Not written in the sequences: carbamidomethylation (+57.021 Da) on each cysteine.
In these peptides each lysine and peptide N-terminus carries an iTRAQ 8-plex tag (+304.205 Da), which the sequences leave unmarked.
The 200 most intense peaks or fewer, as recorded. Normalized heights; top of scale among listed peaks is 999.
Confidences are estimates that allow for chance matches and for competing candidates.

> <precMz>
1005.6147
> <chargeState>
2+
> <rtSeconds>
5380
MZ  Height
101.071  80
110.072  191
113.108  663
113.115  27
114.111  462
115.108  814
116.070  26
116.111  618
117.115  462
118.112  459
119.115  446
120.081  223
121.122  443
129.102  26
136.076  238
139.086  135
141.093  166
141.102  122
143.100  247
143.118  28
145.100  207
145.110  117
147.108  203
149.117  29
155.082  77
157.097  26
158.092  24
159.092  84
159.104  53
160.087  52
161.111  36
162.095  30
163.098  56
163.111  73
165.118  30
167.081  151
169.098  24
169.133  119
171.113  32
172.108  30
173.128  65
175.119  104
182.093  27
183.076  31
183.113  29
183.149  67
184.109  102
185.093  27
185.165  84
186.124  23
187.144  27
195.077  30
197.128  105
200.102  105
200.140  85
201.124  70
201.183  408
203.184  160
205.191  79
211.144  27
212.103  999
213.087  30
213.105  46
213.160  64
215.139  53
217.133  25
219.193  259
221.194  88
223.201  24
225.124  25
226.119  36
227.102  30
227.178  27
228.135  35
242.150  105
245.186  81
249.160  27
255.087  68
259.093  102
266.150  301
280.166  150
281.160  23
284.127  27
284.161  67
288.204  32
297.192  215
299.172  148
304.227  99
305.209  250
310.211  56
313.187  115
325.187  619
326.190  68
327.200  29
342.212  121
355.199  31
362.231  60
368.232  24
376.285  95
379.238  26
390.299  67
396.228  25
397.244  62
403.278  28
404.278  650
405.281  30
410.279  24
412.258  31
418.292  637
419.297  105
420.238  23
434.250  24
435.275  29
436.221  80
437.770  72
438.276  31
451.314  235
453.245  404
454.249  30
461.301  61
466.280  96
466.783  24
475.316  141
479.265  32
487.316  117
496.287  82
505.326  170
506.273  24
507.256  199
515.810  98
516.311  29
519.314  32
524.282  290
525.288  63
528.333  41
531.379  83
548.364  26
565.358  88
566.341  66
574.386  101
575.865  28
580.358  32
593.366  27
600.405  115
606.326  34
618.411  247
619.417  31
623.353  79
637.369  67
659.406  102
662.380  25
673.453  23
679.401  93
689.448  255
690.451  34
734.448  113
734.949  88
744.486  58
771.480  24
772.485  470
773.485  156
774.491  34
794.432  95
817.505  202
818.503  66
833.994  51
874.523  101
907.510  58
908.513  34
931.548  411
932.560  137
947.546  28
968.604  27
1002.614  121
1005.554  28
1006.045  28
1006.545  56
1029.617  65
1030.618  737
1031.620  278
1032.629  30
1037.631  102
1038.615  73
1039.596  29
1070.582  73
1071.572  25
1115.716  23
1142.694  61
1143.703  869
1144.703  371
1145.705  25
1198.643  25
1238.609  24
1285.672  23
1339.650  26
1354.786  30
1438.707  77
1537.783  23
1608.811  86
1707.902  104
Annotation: y2 (245.19) | b1 (404.28) | b2 (505.33) | b3 (618.41) | b4 (689.45) | b5 (817.51) | b6 (874.52) | b7 (931.55) | b8 (1030.62) | b9 (1143.70) | b11 (1354.79) | b2-H2O (487.32) | b3-H2O (600.41) | a1 (376.29) | internal QAV (299.17) | internal VLP (310.21) | internal IAQ (313.19) | internal LPN (325.19) | internal GGVL (327.20) | internal PNIQ (453.25) | internal PNIQA (524.28) | internal PNIQAV (623.35) | Imm-Q (101.07) | tag ion (305.21) | reporter ion (113.11) | reporter ion (113.12) | reporter ion (114.11) | reporter ion (115.11) | reporter ion (116.11) | reporter ion (117.12) | reporter ion (118.11) | reporter ion (119.12) | reporter ion (121.12) | internal LPN M+1 (326.19) | b1 M+1 (405.28) | internal PNIQ M+1 (454.25) | internal PNIQA M+1 (525.29) | b3 M+1 (619.42) | b4 M+1 (690.45) | b5 M+1 (818.50) | b8 M+1 (1031.62) | b8 M+2 (1032.63) | b9 M+1 (1144.70) | b9 M+2 (1145.71)
Sequences that fit:
- VTIAQGGVLPNIQAVLL [0.99]
PTMs: only the fixed ones
Chemical formula: C85[13C]7H160N23[15N]O25
Precursor mass error: -2.1 ppm
Neutral mass: 2009.215 Da
Termini: one end was not made by the enzyme
Residues the ladder does not order: P10-N11, I12-V15

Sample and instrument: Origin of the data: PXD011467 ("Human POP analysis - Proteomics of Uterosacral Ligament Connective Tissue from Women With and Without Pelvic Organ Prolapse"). Sample origin: Homo sapiens. Sample conditions: material: uterosacral ligament connective tissue. Protease for the digest: trypsin. Analysis was carried out on Q Exactive.